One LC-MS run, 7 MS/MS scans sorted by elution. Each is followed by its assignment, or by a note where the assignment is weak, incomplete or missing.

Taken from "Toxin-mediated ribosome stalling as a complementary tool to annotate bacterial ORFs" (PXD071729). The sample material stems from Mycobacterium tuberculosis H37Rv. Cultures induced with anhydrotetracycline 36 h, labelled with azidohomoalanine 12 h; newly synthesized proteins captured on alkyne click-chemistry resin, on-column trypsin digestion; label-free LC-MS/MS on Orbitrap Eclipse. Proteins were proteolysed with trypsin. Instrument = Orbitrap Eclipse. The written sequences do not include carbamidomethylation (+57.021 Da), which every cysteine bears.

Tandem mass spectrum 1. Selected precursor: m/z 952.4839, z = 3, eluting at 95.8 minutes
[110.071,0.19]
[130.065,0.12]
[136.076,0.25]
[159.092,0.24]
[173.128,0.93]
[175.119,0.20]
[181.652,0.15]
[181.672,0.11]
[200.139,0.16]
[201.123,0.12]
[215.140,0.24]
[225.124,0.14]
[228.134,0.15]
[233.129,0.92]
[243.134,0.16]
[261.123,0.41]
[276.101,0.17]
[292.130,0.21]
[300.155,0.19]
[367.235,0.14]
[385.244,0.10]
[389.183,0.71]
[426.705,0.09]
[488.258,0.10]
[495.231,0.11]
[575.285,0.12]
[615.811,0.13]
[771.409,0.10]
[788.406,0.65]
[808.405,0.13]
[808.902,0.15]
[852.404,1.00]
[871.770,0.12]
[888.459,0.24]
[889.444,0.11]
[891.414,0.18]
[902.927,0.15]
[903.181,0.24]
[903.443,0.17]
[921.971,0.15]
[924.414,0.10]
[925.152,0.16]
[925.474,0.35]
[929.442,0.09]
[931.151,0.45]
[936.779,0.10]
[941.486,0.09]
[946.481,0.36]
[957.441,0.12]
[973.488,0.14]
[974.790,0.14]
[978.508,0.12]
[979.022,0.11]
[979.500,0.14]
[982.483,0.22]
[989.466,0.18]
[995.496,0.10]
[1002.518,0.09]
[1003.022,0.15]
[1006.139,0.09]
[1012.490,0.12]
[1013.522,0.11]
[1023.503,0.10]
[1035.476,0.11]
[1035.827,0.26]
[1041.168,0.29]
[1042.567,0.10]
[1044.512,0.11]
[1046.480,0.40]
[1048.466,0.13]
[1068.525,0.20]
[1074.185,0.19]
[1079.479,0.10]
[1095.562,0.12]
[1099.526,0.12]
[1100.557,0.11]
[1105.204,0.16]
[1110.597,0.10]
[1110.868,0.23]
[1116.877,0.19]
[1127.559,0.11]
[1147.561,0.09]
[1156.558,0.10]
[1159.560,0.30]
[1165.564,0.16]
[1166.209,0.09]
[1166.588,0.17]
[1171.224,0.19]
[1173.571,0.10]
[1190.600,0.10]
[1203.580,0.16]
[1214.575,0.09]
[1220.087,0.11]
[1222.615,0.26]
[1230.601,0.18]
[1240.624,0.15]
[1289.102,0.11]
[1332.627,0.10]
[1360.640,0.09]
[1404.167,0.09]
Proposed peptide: ELGIDEDKLNISGGAIALGHPFGM[+15.9949]TGAR
Est. probability: 90%
Not ruled out: nothing close
Mods: oxidation on M24; Molecular formula: C123H199N35O41S; Cleavages seen: 13 of 27; Protein: Probable beta-ketoacyl CoA thiolase FadA3 (fadA3, O53422); Protein positions: 341-368; Stretches of unproven order: E1-L2, I4-D7, S12-I16, P21-A27
Labelled peaks: y1 = 175.119, y8 = 852.404, y8(2+) = 426.705, y9 = 989.466, y9(2+) = 495.231, y10 = 1046.480, y11 = 1159.560, y12 = 1230.601, y12(2+) = 615.811, y17(2+) = 808.405, y19(2+) = 921.971, y20(2+) = 978.508, y21(2+) = 1042.567, y26(3+) = 871.770, b2 = 243.134, b3 = 300.155, b9 = 1013.522, b10 = 1127.559, b11 = 1240.624, b20(2+) = 1002.518, y8-CH4SO = 788.406, y10-CH4SO = 982.483, b2-H2O = 225.124, b9-H2O = 995.496, b11-H2O = 1222.615, b19-NH3(2+) = 925.474, a2 = 215.140, p-CH4SO(3+) = 931.151, p-H2O(3+) = 946.481, imm(H) = 110.071, y17(2+) iso1 = 808.902, b20(2+) iso1 = 1003.022

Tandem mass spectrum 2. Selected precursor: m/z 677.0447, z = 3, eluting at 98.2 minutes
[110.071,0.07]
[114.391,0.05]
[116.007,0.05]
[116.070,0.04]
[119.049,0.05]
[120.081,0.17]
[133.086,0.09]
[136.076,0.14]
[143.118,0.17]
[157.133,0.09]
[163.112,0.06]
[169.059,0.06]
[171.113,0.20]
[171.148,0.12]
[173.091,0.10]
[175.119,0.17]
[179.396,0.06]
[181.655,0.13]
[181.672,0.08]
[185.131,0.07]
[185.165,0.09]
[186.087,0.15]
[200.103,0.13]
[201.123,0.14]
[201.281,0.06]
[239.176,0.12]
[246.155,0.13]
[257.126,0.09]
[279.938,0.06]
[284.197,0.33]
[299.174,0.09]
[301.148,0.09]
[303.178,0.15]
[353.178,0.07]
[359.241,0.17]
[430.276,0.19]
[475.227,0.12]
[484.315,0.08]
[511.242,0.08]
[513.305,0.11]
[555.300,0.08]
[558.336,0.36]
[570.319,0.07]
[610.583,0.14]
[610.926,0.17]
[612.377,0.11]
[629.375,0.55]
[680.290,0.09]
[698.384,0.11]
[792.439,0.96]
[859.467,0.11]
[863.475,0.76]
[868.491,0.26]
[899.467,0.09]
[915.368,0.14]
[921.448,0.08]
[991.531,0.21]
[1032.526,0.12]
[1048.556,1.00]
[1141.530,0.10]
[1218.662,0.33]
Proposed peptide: VAIVTGAAQGIGQAYAQALAR
Est. probability: 99%
Not ruled out: nothing close
Mods: none; Molecular formula: C89H149N27O27; Cleavages seen: 16 of 20; Protein: Uncharacterized oxidoreductase Rv0769 (Rv0769, P9WGQ9); Protein positions: 6-26; Stretches of unproven order: V1-A2, V4-T5, G6-A7, A8-Q9
Labelled peaks: y1 = 175.119, y2 = 246.155, y3 = 359.241, y4 = 430.276, y5 = 558.336, y6 = 629.375, y7 = 792.439, y8 = 863.475, y9 = 991.531, y10 = 1048.556, y12 = 1218.662, b2 = 171.113, b3 = 284.197, b5 = 484.315, b7 = 612.377, b10 = 868.491, a2 = 143.118, int(AI-CO) = 157.133, int(AI) = 185.131, int(QG) = 186.087, int(AQ) = 200.103, int(VT) = 201.123, int(AQG) = 257.126, int(QGI) = 299.174, imm(Y) = 136.076

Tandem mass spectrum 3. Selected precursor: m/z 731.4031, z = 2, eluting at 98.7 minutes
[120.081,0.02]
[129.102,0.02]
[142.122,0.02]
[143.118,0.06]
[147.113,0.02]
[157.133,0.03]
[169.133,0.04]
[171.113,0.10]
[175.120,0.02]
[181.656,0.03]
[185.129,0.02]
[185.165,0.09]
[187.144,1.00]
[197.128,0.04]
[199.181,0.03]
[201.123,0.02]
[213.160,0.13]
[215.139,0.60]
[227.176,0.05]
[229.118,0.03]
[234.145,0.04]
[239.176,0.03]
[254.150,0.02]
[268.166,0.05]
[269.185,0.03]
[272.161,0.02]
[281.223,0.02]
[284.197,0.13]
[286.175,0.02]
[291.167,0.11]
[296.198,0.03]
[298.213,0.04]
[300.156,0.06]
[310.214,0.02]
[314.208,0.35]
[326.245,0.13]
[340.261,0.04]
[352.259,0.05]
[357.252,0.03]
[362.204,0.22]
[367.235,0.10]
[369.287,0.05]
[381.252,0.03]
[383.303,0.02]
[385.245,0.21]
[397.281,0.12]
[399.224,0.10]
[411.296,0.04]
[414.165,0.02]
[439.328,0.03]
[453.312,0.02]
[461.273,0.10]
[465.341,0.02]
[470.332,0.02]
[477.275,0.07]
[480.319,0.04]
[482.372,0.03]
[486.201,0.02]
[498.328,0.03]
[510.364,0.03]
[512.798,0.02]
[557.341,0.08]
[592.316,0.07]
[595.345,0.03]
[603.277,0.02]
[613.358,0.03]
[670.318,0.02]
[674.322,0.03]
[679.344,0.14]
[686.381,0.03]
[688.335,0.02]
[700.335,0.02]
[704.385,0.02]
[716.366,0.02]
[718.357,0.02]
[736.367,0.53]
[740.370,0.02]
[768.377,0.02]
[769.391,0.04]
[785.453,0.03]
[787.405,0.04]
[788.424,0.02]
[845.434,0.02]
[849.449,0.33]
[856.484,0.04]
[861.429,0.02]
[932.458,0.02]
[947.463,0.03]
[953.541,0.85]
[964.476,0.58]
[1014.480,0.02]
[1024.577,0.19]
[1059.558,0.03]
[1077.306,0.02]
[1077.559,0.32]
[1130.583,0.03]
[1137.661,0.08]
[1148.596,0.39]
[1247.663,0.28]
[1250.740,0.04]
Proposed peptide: TIVALDLGSMVAGSK
Est. probability: 99%
Not ruled out: nothing close
Mods: none; Molecular formula: C63H112N16O21S; Cleavages seen: 13 of 14; Protein: Chaperone protein ClpB (clpB, P9WPD1); Protein positions: 236-250; Stretches of unproven order: T1-I2
Labelled peaks: y1 = 147.113, y2 = 234.145, y3 = 291.167, y4 = 362.204, y5 = 461.273, y6 = 592.316, y7 = 679.344, y8 = 736.367, y9 = 849.449, y10 = 964.476, y11 = 1077.559, y12 = 1148.596, y13 = 1247.663, b2 = 215.139, b3 = 314.208, b4 = 385.245, b5 = 498.328, b6 = 613.358, y1-H2O = 129.102, y8-H2O = 718.357, y11-H2O = 1059.558, y12-H2O = 1130.583, b2-H2O = 197.128, b3-H2O = 296.198, b4-H2O = 367.235, b5-H2O = 480.319, b6-H2O = 595.345, a2 = 187.144, a4 = 357.252, a5 = 470.332, int(VA-CO) = 143.118, int(AL-CO) = 157.133, int(VA) = 171.113, int(AL) = 185.129, int(LD-CO) = 201.123, int(LD) = 229.118, int(IVA) = 284.197, int(ALD) = 300.156, int(IVAL) = 397.281, int(VALD) = 399.224
Probable co-eluting peptide: VLLLAPAVEPALTR, charge 2, m/z 731.95; its peaks: y1 = 175.120, b2 = 213.160, b3 = 326.245, b4 = 439.328, b5 = 510.364, y5 = 557.341, y6 = 686.381, y7 = 785.453, y8 = 856.484, y9 = 953.541, y10 = 1024.577, y11 = 1137.661, y12 = 1250.740

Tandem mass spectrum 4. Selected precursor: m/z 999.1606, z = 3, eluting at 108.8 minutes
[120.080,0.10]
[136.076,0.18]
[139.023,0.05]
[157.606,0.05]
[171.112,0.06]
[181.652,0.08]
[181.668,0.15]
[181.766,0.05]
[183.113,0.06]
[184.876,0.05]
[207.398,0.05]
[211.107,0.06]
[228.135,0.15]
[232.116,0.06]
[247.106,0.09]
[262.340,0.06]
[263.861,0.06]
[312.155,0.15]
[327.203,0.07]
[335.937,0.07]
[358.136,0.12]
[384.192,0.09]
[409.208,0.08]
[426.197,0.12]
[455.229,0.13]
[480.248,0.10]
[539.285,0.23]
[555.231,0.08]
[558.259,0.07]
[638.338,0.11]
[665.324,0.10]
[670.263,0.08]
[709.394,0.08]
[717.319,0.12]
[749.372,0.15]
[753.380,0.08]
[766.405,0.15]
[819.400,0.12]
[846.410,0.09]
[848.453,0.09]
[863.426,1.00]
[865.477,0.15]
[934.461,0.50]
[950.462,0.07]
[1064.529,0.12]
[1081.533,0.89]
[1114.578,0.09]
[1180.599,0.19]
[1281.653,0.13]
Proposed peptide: LNPDVNLVDTLNGGEYTVFAPTNAAFDK
Est. probability: 90%
Not ruled out: nothing close
Mods: none; Molecular formula: C134H203N33O45; Cleavages seen: 11 of 27; Protein: Cell surface glycolipoprotein MPT83 (mpt83, P9WNF3); Protein positions: 107-134; Stretches of unproven order: L1-N2, P3-V5, N6-L7, D9-Y16, V18-F19, P21-T22, N23-A24, F26-K28
Labelled peaks: y3 = 409.208, y4 = 480.248, y6 = 665.324, y8 = 863.426, y9 = 934.461, y11 = 1180.599, y12 = 1281.653, b2 = 228.135, b5 = 539.285, b7 = 766.405, b8 = 865.477, y4-NH3(2+) = 232.116, b2-NH3 = 211.107, b8-NH3 = 848.453, b10-NH3 = 1064.529, int(PDV) = 312.155, int(VNL) = 327.203, int(NGGE) = 358.136, int(NPDV) = 426.197, imm(F) = 120.080, imm(Y) = 136.076

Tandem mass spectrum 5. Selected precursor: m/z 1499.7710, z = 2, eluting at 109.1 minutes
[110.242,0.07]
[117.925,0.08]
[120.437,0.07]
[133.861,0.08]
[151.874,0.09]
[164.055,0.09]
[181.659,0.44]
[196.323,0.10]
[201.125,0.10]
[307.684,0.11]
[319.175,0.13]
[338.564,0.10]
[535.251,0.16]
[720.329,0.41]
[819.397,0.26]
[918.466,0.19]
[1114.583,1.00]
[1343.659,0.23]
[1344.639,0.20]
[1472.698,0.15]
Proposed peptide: AVGIDLGTTNSVVSVLEGGDPVVVANSEGSR
Est. probability: 90%
Not ruled out: nothing close
Mods: none; Molecular formula: C126H212N36O48; Cleavages seen: 8 of 30; Protein: Chaperone protein DnaK (dnaK, P9WMJ9); Protein positions: 4-34; Stretches of unproven order: A1-L16, G18-D20, P21-V22, A25-N26, S27-E28, G29-R31
Labelled peaks: y3 = 319.175, y5 = 535.251, y7 = 720.329, y8 = 819.397, y9 = 918.466, y11 = 1114.583, y14 = 1343.659, y15 = 1472.698

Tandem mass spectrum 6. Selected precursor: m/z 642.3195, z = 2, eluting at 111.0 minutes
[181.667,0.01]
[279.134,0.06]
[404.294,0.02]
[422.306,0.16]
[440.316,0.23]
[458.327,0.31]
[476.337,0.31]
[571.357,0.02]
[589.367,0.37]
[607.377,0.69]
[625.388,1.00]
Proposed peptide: VNPFGFIETPY
Est. probability: 60%
Not ruled out: nothing close
Labelled peaks: y2 = 279.134

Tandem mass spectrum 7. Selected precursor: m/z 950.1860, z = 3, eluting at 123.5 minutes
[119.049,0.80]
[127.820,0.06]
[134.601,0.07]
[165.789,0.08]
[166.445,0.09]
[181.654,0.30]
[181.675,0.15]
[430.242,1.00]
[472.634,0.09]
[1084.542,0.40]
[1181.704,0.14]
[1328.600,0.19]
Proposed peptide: LALAGLVASTANVLLLDEPTNNLDPASR
Est. probability: 60%
Not ruled out: nothing close
Labelled peaks: y4 = 430.242, y10 = 1084.542, y12 = 1328.600, b13 = 1181.704